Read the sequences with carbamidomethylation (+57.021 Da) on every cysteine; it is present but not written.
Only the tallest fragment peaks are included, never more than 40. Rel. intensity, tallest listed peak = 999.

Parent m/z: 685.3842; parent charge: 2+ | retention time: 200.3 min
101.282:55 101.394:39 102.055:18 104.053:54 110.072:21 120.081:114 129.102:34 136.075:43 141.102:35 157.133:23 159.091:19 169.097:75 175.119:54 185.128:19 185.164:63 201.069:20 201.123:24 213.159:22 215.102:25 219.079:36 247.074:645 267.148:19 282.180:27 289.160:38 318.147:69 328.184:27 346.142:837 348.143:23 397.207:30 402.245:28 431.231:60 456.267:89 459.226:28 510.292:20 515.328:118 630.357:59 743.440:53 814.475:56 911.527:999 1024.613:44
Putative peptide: MDVIPAIDLLGGR
Match confidence: probable
Formula: C60H104N16O18S | Calculated mass: 1368.7435 Da | Precursor mass error: +7.5 ppm | Cleavages seen: 10 of 12 | Measured neutral mass: 1368.754 Da | Order not shown by the fragments: M1-D2
Peak labels:
101.282 55 n/a
101.394 39 n/a
102.055 18 n/a
104.053 54 M immonium
110.072 21 n/a
120.081 114 n/a
129.102 34 n/a
136.075 43 n/a
141.102 35 int PA-CO
157.133 23 int AI-CO
159.091 19 n/a
169.097 75 int PA
175.119 54 y1
185.128 19 int AI
185.164 63 int VI-CO
201.069 20 n/a
201.123 24 n/a
213.159 22 int VI
215.102 25 int DV
219.079 36 a2
247.074 645 b2
267.148 19 n/a
282.180 27 int IPA
289.160 38 y3
318.147 69 a3
328.184 27 int DVI
346.142 837 b3
348.143 23 n/a
397.207 30 int PAID
402.245 28 y4
431.231 60 a4
456.267 89 y9++
459.226 28 b4
510.292 20 int PAIDL
515.328 118 y5
630.357 59 y6
743.440 53 y7
814.475 56 y8
911.527 999 y9
1024.613 44 y10

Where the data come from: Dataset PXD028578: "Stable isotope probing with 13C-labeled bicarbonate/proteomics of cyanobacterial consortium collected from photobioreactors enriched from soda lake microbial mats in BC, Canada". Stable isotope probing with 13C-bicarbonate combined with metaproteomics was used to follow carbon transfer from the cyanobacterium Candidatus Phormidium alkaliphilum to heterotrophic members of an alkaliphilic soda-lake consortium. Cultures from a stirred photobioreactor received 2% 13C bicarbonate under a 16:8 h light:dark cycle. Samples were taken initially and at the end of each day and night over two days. The sample: organism: cyanobacterial consortium (Candidatus Phormidium alkaliphilum with heterotrophic bacteria); material: cell pellet; treatment: 13C-bicarbonate (2% 13C); setting: stirred photobioreactor, 16:8 h light:dark. Cleaved with trypsin. Fragmentation by HCD; spectra measured on Q Exactive.